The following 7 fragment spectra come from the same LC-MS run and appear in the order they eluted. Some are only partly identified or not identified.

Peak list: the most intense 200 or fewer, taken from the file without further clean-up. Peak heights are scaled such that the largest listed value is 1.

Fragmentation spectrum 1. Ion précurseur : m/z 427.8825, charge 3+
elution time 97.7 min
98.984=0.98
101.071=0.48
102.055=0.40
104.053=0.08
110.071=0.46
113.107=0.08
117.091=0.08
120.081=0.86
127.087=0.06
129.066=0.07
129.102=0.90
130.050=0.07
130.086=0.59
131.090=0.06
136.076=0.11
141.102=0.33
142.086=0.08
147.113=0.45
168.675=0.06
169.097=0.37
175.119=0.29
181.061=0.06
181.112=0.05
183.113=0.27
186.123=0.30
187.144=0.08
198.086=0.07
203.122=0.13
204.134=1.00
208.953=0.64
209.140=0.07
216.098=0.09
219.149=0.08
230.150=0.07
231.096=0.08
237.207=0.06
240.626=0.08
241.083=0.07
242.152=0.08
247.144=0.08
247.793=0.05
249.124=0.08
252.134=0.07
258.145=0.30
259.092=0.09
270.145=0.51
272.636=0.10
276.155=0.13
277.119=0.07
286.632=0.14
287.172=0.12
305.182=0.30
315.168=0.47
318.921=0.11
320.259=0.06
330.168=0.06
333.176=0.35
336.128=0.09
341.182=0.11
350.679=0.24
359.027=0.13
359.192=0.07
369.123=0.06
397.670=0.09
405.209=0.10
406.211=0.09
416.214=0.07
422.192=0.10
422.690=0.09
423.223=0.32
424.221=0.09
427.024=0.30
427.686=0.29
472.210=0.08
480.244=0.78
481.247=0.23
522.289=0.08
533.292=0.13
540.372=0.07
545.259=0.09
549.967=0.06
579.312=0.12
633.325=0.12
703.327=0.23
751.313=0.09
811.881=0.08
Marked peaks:
147.11	y1+ +K
276.16	y2+ +E
423.22	y3+ +F
522.29	y4+ +V
230.15	b2+ +TK
359.19	b3+ +E
545.26	b4+ +E[+57.0215]
129.10	y1-H2O+
130.09	y1-NH3+
258.15	y2-H2O+
405.21	y3-H2O+
633.33	y5-NH3+
341.18	b3-H2O+
101.07	imm(Q)
102.06	imm(E)
120.08	imm(F)
131.09	y1-NH3+ isotope
ID: TKEE[+57.0215]SQVFEK (confidence 0.40) or TKEESQVFE[+57.0215]K (confidence 0.10) or TK[+57.0215]EESQVFEK (confidence 0.10) or [+57.0215]-TKEESQVFEK (confidence 0.10)

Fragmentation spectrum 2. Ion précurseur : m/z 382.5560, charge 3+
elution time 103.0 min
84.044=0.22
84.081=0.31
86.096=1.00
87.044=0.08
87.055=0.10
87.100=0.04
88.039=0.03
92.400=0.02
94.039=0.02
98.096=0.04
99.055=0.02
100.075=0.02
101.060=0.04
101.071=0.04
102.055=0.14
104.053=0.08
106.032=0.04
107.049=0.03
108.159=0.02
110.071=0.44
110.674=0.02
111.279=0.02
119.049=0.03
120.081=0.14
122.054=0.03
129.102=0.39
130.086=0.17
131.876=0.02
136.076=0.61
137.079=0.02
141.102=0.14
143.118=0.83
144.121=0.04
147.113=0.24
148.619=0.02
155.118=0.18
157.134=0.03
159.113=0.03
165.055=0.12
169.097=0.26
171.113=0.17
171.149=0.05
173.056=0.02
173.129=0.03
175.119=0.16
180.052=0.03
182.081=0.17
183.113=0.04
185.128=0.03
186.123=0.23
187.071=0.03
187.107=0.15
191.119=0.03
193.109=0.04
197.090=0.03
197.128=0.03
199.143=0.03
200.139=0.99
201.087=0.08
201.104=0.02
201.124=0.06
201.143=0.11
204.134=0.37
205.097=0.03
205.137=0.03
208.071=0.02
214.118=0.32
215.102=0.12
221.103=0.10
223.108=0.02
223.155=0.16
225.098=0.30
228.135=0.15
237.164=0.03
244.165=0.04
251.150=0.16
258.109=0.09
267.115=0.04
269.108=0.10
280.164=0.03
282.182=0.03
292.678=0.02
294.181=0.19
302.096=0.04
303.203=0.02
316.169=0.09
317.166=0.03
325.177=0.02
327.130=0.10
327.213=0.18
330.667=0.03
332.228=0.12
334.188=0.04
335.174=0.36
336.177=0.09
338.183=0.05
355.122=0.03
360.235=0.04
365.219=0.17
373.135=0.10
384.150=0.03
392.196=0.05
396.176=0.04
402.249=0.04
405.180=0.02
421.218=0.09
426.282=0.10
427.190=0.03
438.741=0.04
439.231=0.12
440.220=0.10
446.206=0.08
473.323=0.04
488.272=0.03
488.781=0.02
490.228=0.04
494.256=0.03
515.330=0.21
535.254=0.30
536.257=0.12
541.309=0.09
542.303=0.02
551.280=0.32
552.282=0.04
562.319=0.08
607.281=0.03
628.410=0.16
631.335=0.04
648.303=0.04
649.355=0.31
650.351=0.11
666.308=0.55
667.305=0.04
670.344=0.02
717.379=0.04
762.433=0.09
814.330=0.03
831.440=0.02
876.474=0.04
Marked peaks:
147.11	y1+ +K
332.23	y2+ +K[+57.0215]
562.32	y4+ +TE
649.36	y5+ +S
325.18	y5++
762.43	y6+ +I
876.47	y7+ +N
438.74	y7++
488.27	y8++ +V
171.11	b2+ +AV
129.10	y1-H2O+
130.09	y1-NH3+
631.34	y5-H2O+
316.17	y5-H2O++
143.12	a2+
84.04	imm(E-H2O)
84.08	imm(K-NH3)
86.10	imm(L/I)
87.06	imm(N)
102.06	imm(E)
87.10	imm(L/I) isotope
144.12	a2+ isotope
ID: AVVNISTEK[+57.0215]K (confidence 0.65) or AVVNISTEKK[+57.0215] (confidence 0.10)

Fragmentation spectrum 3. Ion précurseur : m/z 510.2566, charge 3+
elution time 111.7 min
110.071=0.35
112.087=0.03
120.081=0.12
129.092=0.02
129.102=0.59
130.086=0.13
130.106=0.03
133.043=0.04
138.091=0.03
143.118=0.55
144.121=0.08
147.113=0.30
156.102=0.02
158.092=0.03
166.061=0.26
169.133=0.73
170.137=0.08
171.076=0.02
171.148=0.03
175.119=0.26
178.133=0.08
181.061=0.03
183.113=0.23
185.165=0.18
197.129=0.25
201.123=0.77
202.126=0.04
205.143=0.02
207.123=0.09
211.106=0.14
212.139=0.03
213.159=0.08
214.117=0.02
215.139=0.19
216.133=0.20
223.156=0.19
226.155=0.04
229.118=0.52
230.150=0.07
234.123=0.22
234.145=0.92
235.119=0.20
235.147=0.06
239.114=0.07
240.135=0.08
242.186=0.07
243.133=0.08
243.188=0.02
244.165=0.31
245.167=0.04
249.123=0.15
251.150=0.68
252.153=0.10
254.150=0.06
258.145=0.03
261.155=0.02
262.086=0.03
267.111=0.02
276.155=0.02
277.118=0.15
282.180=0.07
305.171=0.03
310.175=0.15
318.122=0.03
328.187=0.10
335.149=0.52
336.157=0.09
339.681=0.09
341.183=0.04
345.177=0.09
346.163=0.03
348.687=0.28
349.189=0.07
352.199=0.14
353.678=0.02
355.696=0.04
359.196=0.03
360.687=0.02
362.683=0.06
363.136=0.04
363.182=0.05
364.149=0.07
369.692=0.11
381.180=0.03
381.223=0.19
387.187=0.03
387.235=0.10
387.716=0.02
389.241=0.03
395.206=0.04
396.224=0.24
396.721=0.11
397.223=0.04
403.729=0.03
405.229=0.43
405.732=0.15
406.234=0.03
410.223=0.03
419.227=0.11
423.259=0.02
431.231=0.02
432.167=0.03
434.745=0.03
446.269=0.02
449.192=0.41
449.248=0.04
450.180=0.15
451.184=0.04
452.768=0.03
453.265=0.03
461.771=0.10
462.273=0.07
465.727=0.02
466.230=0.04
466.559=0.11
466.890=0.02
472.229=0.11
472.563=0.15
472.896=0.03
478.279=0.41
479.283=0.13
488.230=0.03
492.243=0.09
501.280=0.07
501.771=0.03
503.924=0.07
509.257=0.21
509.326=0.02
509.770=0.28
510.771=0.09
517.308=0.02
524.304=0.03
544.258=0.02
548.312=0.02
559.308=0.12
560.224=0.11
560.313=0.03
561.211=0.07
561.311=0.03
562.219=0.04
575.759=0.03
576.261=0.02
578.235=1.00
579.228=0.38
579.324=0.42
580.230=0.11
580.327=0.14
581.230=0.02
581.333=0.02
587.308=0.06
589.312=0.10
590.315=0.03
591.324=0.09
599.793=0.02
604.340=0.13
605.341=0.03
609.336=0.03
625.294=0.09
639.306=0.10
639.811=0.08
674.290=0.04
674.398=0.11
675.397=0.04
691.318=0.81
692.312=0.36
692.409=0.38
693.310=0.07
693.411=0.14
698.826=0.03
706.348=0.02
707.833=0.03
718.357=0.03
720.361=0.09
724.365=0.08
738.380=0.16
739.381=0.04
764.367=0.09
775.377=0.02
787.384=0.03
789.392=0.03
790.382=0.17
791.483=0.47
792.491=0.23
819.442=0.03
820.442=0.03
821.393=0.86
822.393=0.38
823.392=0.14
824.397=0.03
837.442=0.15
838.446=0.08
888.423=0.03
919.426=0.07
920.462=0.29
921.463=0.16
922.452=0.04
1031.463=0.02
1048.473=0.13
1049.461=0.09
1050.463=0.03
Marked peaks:
175.12	y1+ +R
335.15	y2+ +C[+57.0215]
449.19	y3+ +N
578.24	y4+ +E
691.32	y5+ +L
346.16	y5++
790.38	y6+ +V
919.43	y7+ +E
1048.47	y8+ +E
639.31	y10++ +TK
707.83	y11++ +H
472.23	y11+++
251.15	b2+ +LH
352.20	b3+ +T
609.34	b5+ +KE
305.17	b5++
738.38	b6+ +E
369.69	b6++
837.44	b7+ +V
419.23	b7++
158.09	y1-NH3+
318.12	y2-NH3+
432.17	y3-NH3+
560.22	y4-H2O+
561.21	y4-NH3+
674.29	y5-NH3+
387.19	y6-NH3++
591.32	b5-H2O+
720.36	b6-H2O+
360.69	b6-H2O++
819.44	b7-H2O+
410.22	b7-H2O++
223.16	a2+
503.92	precursor-H2O+++
110.07	imm(H)
112.09	imm(R-NH3)
133.04	imm(C(cam))
252.15	b2+ isotope
472.56	y11+++ isotope
472.90	y11+++ 2nd isotope
562.22	y4-NH3+ isotope
639.81	y10++ isotope
739.38	b6+ isotope
820.44	b7-H2O+ isotope
838.45	b7+ isotope
ID: LHTKEEVLENC[+57.0215]R isolated at M+1 (confidence 0.99)
Cleavages seen: 11 of 11
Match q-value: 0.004
Taxon: Helicobacter pylori
Residues the ladder does not order: none

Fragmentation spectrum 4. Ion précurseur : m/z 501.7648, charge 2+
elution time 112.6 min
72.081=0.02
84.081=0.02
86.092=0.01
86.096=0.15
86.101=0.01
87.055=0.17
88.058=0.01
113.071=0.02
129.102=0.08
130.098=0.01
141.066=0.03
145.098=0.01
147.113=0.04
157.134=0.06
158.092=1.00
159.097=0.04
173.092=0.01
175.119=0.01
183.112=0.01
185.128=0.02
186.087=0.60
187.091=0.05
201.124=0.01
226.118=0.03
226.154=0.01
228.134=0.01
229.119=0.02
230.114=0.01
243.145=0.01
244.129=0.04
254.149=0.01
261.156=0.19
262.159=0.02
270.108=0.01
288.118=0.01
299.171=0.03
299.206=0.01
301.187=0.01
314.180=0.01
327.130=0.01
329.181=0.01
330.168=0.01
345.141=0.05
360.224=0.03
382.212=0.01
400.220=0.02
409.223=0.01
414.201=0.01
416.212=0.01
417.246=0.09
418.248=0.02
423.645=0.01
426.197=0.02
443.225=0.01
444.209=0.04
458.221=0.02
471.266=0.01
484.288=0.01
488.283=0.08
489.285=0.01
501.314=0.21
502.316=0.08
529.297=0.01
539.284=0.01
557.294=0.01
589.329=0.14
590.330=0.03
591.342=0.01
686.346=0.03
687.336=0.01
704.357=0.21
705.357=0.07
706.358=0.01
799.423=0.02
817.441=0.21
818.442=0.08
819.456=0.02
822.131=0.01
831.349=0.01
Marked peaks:
147.11	y1+ +K
261.16	y2+ +N
360.22	y3+ +V
417.25	y4+ +G
488.28	y5+ +A
589.33	y6+ +T
704.36	y7+ +D
817.44	y8+ +L
409.22	y8++
186.09	b2+ +[+57.0215]-GA
299.17	b3+ +L
414.20	b4+ +D
129.10	y1-H2O+
243.15	y2-H2O+
244.13	y2-NH3+
400.22	y4-NH3+
686.35	y7-H2O+
687.34	y7-NH3+
799.42	y8-H2O+
87.06	a1+
158.09	a2+
145.10	int(TA-CO)
157.13	int(AL-CO)
173.09	int(TA)
185.13	int(AL)
201.12	int(LD-CO)
228.13	int(AGV)
229.12	int(LD)
230.11	int(TAG)
270.11	int(DTA-H2O)
288.12	int(DTA)
329.18	int(TAGV)
330.17	int(LDT)
345.14	int(DTAG)
72.08	imm(V)
84.08	imm(K-NH3)
86.10	imm(L/I)
88.06	a1+ isotope
159.10	a2+ isotope
187.09	b2+ isotope
262.16	y2+ isotope
418.25	y4+ isotope
489.29	y5+ isotope
590.33	y6+ isotope
705.36	y7+ isotope
706.36	y7+ 2nd isotope
818.44	y8+ isotope
ID: [+57.0215]-GALDTAGVNK (confidence 0.70)

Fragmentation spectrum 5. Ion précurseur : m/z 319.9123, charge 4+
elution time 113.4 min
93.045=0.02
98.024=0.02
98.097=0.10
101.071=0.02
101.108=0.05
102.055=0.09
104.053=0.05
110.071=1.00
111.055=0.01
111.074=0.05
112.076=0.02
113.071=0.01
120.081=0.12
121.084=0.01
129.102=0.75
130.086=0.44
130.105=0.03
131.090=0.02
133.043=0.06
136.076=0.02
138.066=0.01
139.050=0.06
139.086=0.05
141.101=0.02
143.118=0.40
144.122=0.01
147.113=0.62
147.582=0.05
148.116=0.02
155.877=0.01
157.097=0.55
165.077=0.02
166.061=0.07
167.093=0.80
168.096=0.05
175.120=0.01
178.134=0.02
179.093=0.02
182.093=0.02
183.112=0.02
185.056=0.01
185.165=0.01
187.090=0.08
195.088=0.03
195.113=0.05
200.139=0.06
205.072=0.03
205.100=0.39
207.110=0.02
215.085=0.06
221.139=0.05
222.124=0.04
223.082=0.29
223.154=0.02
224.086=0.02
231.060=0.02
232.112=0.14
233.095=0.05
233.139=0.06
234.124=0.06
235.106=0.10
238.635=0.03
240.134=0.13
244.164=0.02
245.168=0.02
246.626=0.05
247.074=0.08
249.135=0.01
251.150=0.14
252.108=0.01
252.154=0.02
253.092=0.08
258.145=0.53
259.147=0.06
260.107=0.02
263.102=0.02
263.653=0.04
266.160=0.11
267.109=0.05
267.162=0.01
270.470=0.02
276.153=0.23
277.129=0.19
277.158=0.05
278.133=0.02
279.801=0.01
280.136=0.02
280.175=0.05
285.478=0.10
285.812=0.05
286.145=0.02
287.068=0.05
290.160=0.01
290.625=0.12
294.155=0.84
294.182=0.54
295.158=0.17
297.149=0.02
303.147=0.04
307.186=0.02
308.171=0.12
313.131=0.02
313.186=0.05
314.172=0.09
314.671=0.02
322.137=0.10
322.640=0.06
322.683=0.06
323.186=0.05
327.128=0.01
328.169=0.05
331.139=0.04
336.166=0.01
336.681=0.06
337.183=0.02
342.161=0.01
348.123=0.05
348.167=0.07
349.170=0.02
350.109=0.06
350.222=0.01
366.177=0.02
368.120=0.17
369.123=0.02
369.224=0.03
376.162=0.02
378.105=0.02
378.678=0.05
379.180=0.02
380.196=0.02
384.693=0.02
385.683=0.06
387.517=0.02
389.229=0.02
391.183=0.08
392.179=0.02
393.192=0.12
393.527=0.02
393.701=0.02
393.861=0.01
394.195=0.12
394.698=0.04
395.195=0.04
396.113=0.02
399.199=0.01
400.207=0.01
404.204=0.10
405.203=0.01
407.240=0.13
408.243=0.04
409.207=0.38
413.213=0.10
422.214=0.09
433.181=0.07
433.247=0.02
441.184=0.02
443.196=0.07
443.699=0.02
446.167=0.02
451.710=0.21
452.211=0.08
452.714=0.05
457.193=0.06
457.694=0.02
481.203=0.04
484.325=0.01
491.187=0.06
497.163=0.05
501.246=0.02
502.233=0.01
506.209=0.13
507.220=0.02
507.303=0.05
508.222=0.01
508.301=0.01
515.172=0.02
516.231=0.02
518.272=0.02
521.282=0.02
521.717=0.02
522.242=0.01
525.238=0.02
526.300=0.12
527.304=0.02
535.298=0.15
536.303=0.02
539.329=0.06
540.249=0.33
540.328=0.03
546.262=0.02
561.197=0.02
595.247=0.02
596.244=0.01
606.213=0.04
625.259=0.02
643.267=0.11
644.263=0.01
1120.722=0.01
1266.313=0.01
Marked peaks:
147.11	y1+ +K
276.15	y2+ +E
391.18	y3+ +D
506.21	y4+ +D
643.27	y5+ +H
322.14	y5++
378.68	y6++ +L
246.63	y8++++ +LN
157.10	b1+ +[+57.0215]-V
294.16	b2+ +H
147.58	b2++
407.24	b3+ +L
521.28	b4+ +N
501.25	b8++
130.09	y1-NH3+
258.15	y2-H2O+
187.09	y3-H2O++
625.26	y5-H2O+
313.13	y5-H2O++
389.23	b3-H2O+
129.10	a1+
266.16	a2+
223.15	int(HL-CO)
231.06	int(DD)
251.15	int(HL)
253.09	int(HD)
366.18	int(LHD)
368.12	int(HDD)
481.20	int(LHDD)
497.16	int(HDDE)
101.11	imm(K)
102.06	imm(E)
110.07	imm(H)
111.07	imm(H) isotope
130.11	a1+ isotope
131.09	y1-NH3+ isotope
148.12	y1+ isotope
252.15	int(HL) isotope
259.15	y2-H2O+ isotope
267.16	a2+ isotope
277.16	y2+ isotope
295.16	b2+ isotope
322.64	y5++ isotope
369.12	int(HDD) isotope
379.18	y6++ isotope
408.24	b3+ isotope
ID: [+57.0215]-VHLNLHDDEK (confidence 0.50) or VH[+57.0215]LNLHDDEK (confidence 0.25)

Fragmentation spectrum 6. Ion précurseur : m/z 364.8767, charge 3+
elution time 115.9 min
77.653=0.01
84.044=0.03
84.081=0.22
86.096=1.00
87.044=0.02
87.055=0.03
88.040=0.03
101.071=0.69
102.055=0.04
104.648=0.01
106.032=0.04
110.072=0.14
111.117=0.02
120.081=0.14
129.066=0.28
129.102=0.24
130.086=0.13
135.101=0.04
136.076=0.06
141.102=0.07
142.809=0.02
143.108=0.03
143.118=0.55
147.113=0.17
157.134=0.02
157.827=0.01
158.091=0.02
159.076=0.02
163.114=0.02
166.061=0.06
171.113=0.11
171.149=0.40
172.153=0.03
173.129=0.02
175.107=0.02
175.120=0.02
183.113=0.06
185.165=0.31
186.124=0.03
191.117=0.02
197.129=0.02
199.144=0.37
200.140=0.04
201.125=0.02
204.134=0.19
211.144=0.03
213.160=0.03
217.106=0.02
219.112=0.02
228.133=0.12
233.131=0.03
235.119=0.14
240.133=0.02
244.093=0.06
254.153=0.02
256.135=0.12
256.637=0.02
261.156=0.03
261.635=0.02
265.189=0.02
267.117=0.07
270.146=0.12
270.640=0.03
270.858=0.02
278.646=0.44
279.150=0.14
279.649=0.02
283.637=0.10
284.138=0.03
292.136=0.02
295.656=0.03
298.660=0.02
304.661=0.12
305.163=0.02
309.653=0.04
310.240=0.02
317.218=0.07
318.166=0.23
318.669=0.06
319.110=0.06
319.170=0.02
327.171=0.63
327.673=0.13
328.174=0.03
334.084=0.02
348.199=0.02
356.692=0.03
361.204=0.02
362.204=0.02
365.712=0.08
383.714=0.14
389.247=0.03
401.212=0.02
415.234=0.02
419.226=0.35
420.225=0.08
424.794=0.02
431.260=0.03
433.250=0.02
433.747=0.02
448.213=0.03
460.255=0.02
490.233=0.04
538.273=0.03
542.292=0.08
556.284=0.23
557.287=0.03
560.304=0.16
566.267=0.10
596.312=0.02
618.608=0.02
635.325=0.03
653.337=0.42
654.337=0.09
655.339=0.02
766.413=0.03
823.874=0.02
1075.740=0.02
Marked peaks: none made
ID: unknown

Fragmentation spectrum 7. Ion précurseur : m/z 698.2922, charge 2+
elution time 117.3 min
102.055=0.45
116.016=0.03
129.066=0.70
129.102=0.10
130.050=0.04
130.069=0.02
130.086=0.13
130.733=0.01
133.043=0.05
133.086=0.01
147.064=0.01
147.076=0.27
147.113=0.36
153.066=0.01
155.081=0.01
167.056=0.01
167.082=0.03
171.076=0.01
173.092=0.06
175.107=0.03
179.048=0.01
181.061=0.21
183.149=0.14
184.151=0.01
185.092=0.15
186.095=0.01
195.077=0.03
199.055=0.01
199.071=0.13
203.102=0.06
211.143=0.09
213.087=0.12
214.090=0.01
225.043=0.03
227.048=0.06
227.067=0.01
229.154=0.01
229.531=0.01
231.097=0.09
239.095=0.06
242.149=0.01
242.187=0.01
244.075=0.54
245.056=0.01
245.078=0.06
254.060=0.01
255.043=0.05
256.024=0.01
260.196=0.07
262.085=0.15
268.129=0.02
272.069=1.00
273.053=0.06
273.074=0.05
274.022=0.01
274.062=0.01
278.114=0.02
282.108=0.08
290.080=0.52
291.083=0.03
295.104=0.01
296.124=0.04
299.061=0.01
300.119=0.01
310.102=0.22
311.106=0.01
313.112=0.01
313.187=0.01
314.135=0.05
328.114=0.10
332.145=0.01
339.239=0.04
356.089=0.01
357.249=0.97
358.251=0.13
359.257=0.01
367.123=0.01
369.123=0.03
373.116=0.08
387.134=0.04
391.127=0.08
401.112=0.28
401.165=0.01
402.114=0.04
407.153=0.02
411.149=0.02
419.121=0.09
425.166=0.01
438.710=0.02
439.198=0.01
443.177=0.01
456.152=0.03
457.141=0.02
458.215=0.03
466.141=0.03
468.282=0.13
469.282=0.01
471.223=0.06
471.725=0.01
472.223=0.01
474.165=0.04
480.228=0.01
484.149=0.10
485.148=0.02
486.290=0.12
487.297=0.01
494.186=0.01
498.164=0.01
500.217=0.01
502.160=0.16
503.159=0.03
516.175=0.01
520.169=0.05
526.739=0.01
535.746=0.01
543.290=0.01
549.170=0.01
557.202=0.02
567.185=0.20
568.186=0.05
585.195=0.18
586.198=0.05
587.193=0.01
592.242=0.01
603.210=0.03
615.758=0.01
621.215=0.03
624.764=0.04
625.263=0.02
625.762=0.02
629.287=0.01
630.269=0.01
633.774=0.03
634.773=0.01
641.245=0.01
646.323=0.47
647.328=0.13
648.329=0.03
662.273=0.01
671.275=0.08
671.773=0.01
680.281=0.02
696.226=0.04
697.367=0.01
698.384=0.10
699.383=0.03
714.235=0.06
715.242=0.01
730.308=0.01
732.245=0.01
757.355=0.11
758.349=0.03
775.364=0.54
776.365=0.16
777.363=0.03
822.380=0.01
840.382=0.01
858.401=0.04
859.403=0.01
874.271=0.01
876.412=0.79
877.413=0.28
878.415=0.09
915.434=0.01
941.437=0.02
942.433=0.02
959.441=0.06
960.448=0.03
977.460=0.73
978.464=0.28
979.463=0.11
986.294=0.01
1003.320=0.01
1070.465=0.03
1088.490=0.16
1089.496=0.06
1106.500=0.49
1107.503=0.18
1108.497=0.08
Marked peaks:
147.11	y1+ +K
260.20	y2+ +I
357.25	y3+ +P
486.29	y4+ +E
646.32	y5+ +C[+57.0215]
775.36	y6+ +E
876.41	y7+ +T
438.71	y7++
977.46	y8+ +T
1106.50	y9+ +E
633.77	y10++ +C[+57.0215]
290.08	b2+ +EC[+57.0215]
419.12	b3+ +E
520.17	b4+ +T
621.22	b5+ +T
129.10	y1-H2O+
130.09	y1-NH3+
242.19	y2-H2O+
339.24	y3-H2O+
468.28	y4-H2O+
757.36	y6-H2O+
858.40	y7-H2O+
959.44	y8-H2O+
480.23	y8-H2O++
1088.49	y9-H2O+
624.76	y10-H2O++
272.07	b2-H2O+
401.11	b3-H2O+
502.16	b4-H2O+
603.21	b5-H2O+
732.25	b6-H2O+
102.06	a1+
262.09	a2+
391.13	a3+
175.11	int(TT-CO)
183.15	int(PI-CO)
185.09	int(TT-H2O)
203.10	int(TT)
211.14	int(PI)
213.09	int(ET-H2O)
231.10	int(ET)
314.14	int(ETT-H2O)
332.15	int(ETT)
369.12	int(C[+57.0215]EP-H2O)
387.13	int(C[+57.0215]EP)
500.22	int(C[+57.0215]EPI)
516.18	int(EC[+57.0215]EP)
133.04	imm(C(cam))
184.15	int(PI-CO) isotope
186.10	int(TT-H2O) isotope
214.09	int(ET-H2O) isotope
273.07	b2-H2O+ isotope
291.08	b2+ isotope
358.25	y3+ isotope
359.26	y3+ 2nd isotope
402.11	b3-H2O+ isotope
469.28	y4-H2O+ isotope
487.30	y4+ isotope
503.16	b4-H2O+ isotope
625.26	y10-H2O++ isotope
625.76	y10-H2O++ 2nd isotope
647.33	y5+ isotope
648.33	y5+ 2nd isotope
776.37	y6+ isotope
777.36	y6+ 2nd isotope
859.40	y7-H2O+ isotope
877.41	y7+ isotope
878.42	y7+ 2nd isotope
960.45	y8-H2O+ isotope
978.46	y8+ isotope
979.46	y8+ 2nd isotope
1089.50	y9-H2O+ isotope
1107.50	y9+ isotope
1108.50	y9+ 2nd isotope
ID: EC[+57.0215]ETTEC[+57.0215]EPIK (confidence 0.99)
Error: +0.3 ppm
Cleavages seen: 10 of 10
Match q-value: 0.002
Residues the ladder does not order: none

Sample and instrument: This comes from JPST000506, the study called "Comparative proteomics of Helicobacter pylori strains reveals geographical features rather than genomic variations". Sample conditions: organism: Helicobacter pylori. Cleaved with trypsin.